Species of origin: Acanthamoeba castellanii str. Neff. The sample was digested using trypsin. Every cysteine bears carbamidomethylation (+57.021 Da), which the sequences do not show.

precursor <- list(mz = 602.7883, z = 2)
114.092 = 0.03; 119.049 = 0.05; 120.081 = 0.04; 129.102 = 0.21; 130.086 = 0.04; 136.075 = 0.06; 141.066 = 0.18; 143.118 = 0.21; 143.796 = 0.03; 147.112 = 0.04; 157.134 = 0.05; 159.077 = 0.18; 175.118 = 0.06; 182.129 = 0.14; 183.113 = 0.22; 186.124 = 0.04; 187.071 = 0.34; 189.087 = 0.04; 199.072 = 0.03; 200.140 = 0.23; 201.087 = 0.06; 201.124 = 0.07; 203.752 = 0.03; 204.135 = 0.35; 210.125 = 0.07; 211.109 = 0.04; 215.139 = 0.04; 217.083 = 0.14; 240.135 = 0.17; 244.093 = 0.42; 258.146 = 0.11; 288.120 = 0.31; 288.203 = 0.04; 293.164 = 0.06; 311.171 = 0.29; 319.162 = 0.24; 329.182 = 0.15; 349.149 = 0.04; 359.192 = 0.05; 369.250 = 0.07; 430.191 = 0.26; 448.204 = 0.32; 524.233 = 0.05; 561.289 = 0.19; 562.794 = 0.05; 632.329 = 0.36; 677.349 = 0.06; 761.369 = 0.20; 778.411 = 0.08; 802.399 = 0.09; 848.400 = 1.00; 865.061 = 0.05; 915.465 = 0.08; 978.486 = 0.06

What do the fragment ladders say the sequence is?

At charge 2+, a precursor m/z of 602.7883 gives a neutral mass of 1203.562 Da.

y series (read from the C-terminus; start 19.018, water plus a proton):
y1 147.112: +128.094 = K
y2 204.135: +57.023 = G
y3 319.162: +115.027 = D
y4 448.204: +129.042 = E
y5 561.289: +113.085 = L/I
y6 632.329: +71.040 = A
y7 761.369: +129.040 = E
y8 848.400: +87.031 = S
From the last y ion to the intact peptide (MH+): 356.17 = an unread stretch

Here is the b series, read from the N-terminus and starting from a proton (1.007):
b 187.071: +186.064 = possibly W, or A + D, or E + G (order not shown)
b 244.093: +57.022 = G

From b 244.093, y 848.400 and the neutral mass: 113.08 = L/I

The steps fix [186.064 Da]GLSEALEDGK, where a mass stands for residues that they leave open. Mass does not tell L from I, so L stands for either.

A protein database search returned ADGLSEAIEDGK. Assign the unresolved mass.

- AD: calculated 186.064, observed 186.064
Peptide mass: 1203.562 Da (calculated).

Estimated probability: 99%
Interpreted peaks: 147.11 -> y1 | 204.14 -> y2 | 319.16 -> y3 | 448.20 -> y4 | 561.29 -> y5 | 632.33 -> y6 | 761.37 -> y7 | 848.40 -> y8 | 187.07 -> b2 | 244.09 -> b3 | 129.10 -> y1-H2O | 130.09 -> y1-NH3 | 186.12 -> y2-H2O | 430.19 -> y4-H2O | 159.08 -> a2 | 183.11 -> int. LS-H2O | 189.09 -> int. SE-CO | 199.07 -> int. SE-H2O | 201.09 -> int. EA | 201.12 -> int. LS | 217.08 -> int. SE | 240.14 -> int. GLS-H2O | 258.15 -> int. GLS | 288.12 -> int. SEA